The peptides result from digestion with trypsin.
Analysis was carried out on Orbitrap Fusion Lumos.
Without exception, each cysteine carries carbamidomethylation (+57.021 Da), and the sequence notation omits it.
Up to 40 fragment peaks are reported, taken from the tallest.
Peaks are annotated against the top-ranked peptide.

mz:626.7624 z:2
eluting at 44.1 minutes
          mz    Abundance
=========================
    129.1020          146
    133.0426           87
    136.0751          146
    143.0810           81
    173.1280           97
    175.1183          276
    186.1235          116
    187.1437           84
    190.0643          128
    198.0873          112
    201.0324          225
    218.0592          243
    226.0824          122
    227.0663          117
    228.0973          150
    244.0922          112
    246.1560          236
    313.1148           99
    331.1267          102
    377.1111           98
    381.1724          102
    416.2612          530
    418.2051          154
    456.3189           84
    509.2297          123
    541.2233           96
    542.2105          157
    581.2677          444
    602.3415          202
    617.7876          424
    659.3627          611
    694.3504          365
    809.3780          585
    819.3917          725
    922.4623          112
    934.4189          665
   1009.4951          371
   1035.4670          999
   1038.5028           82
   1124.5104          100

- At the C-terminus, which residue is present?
  Residue: arginine (R).

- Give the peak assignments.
  175.1183 [y1+ +R], 246.1560 [y2+ +A], 416.2612 [y4+ +GL], 602.3415 [y5+ +W], 659.3627 [y6+ +G], 819.3917 [y7+ +C], 934.4189 [y8+ +D], 1035.4670 [y9+ +T], 218.0592 [b2+ +GC], 509.2297 [y9-H2O++], 190.0643 [a2+], 377.1111 [internal CTD], 133.0426 [imm. C(cam)]

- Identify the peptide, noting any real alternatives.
  GCTDCGWGLAR
Confidence in the match: 0.99